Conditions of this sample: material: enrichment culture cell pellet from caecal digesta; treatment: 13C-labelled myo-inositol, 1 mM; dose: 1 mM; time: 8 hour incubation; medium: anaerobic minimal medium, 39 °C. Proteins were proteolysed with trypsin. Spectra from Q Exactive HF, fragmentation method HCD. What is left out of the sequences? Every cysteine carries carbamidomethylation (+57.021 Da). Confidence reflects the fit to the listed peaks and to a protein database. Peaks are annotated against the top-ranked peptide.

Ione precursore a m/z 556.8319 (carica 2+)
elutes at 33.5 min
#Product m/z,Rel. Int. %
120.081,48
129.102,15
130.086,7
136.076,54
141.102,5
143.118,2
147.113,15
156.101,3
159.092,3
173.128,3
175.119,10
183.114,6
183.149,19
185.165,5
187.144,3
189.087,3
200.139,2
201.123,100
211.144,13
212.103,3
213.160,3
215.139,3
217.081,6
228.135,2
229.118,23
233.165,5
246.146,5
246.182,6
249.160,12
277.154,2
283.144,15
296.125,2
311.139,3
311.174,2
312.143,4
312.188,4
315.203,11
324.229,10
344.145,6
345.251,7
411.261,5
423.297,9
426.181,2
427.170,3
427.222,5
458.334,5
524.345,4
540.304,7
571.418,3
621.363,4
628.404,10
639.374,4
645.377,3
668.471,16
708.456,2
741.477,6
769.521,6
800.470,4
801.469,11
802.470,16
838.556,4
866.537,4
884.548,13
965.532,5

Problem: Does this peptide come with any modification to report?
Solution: No modifications to list.

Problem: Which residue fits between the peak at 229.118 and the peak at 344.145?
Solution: The distance between the peaks is 115.027, which fits the residue mass of aspartate (D), 115.027.

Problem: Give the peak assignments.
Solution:
- 129.102: y1-H2O
- 130.086: y1-NH3
- 147.113: y1
- 201.123: a2
- 229.118: b2
- 246.182: y2
- 324.229: int(PII)
- 344.145: b3
- 345.251: y3
- 423.297: int(PIIV)
- 427.222: int(LDTP)
- 458.334: y4
- 571.418: y5
- 668.471: y6
- 769.521: y7
- 866.537: y8-H2O
- 884.548: y8

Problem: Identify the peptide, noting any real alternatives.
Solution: DLDTPIIVVK (confidence 99%)

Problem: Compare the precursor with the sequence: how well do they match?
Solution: The calculated m/z is 556.8317, so the error is +0.3 ppm.

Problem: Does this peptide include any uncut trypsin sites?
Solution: None were missed.

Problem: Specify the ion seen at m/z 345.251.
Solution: m/z 345.251 is identified as y3, representing the last 3 residues (VVK), charge 1+.